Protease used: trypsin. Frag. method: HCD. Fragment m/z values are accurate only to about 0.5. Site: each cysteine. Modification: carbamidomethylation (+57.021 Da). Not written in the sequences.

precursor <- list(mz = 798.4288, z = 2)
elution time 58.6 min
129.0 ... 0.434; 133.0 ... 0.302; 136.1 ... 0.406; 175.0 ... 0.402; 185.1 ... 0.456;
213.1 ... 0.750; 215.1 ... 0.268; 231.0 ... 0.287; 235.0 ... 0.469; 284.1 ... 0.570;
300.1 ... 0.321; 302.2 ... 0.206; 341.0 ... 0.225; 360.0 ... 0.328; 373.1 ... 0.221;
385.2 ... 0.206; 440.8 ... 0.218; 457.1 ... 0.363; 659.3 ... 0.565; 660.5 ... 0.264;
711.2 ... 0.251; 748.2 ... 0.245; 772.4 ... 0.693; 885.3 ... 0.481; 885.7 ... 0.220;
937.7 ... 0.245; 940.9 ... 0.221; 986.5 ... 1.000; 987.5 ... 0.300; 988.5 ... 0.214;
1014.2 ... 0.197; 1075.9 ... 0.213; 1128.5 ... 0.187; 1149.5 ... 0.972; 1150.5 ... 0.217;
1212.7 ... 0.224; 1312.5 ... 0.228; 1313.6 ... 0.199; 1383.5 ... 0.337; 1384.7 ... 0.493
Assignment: LVAYYTLINANGQR
Assignment confidence: 99%
Modifications: none
Molecular formula: C72H114N20O21
Mass error: -2.3 ppm
Share of listed intensity explained: 59%
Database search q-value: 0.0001
Neutral mass: 1594.843 Da
Order taken from the database: L1-V2, N9-N11, G12-Q13
Identified fragments:
- y9, 986.5
- y10, 1149.5
- b2, 213.1
- y7, 772.4
- b3, 284.1
- y6, 659.3
- y8, 885.3
- a2, 185.1
- Imm-Y, 136.1
- y1, 175.0
- y4-NH3, 457.1
- y12, 1383.5
- y3, 360.0
- y9 isotope, 987.5
- b6, 711.2
- y11, 1312.5
- y10 isotope, 1150.5
- y11 isotope, 1313.6